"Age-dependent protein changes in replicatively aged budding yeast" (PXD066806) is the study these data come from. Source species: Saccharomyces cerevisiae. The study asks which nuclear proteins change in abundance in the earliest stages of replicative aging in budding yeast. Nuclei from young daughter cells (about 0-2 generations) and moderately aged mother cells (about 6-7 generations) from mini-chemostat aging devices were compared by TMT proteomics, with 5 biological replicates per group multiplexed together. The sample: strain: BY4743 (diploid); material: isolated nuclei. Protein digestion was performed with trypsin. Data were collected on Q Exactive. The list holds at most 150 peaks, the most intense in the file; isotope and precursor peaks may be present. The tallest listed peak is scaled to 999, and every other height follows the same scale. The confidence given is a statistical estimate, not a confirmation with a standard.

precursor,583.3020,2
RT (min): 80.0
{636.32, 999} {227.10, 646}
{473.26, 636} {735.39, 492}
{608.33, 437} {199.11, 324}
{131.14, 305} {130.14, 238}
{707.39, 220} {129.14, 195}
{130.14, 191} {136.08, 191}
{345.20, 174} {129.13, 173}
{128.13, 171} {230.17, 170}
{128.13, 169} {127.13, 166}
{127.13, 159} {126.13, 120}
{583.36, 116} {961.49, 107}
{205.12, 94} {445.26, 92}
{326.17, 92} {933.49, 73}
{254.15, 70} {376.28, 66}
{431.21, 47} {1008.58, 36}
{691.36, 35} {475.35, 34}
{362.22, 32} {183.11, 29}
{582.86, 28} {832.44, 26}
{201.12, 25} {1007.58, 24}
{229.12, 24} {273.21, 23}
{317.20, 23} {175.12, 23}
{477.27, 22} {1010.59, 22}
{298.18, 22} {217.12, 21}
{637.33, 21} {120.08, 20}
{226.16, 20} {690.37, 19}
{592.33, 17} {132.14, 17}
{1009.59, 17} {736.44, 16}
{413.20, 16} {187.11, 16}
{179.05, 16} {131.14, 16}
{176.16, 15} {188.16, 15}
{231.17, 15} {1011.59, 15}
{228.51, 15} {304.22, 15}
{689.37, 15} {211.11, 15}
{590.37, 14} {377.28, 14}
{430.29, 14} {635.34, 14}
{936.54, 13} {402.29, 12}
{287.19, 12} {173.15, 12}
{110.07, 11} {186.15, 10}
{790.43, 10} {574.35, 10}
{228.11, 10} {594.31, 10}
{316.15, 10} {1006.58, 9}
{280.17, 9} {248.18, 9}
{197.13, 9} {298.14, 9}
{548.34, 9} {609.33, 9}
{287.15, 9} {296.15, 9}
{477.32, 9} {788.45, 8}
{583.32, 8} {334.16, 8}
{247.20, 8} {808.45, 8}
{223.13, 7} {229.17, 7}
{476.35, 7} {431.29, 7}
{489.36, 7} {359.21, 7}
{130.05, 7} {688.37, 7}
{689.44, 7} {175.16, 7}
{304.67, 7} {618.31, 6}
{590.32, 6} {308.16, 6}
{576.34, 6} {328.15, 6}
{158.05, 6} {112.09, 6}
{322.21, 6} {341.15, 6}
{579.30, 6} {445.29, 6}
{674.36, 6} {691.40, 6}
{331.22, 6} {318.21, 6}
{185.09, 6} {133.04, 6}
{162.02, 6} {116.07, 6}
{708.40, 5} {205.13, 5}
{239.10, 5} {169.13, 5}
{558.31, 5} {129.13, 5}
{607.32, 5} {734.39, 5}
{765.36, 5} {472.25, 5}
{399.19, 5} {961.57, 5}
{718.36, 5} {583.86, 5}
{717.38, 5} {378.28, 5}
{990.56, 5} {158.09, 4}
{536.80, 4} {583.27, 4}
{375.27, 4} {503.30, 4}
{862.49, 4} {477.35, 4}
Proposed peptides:
1. [+229.1629]-DQYVPEVS (confident)
Mods: a TMT 6/10/11-plex tag on the N-terminus | Molecular formula: C49[13C]4H81N10[15N]O18 | Calculated mass: 1164.5866 Da | Error: +2.5 ppm | Explained intensity: 84% | Cleavages seen: 6 of 7 | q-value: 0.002 | Observed mass: 1164.589 Da | Termini: one end was not made by the enzyme | Order not shown by the fragments: V7-S8
Fragment assignments: 126.13: reporter ion | 127.13: reporter ion | 127.13: reporter ion | 128.13: reporter ion | 128.13: reporter ion | 129.13: reporter ion | 129.13: reporter ion | 129.14: reporter ion | 130.14: reporter ion | 130.14: reporter ion | 131.14: reporter ion | 131.14: reporter ion | 132.14: reporter ion isotope | 136.08: imm. Y | 169.13: internal-VP-CO | 187.11: y2-H2O | 197.13: internal-VP | 199.11: internal-PE-CO | 201.12: internal-EV-CO | 205.12: y2 | 211.11: internal-EV-H2O | 227.10: internal-PE | 228.11: internal-PE isotope | 229.12: internal-EV | 230.17: whole tag | 231.17: whole tag isotope | 308.16: internal-VPE-H2O | 316.15: y3-H2O | 317.20: a1 | 318.21: a1 isotope | 326.17: internal-VPE | 334.16: y3 | 345.20: b1 | 413.20: y4-H2O | 431.21: y4 | 445.26: a2 | 473.26: b2 | 608.33: a3 | 609.33: a3 isotope | 618.31: b3-H2O | 636.32: b3 | 637.33: b3 isotope | 707.39: a4 | 708.40: a4 isotope | 717.38: b4-H2O | 718.36: b4-NH3 | 735.39: b4 | 832.44: b5 | 933.49: a6 | 961.49: b6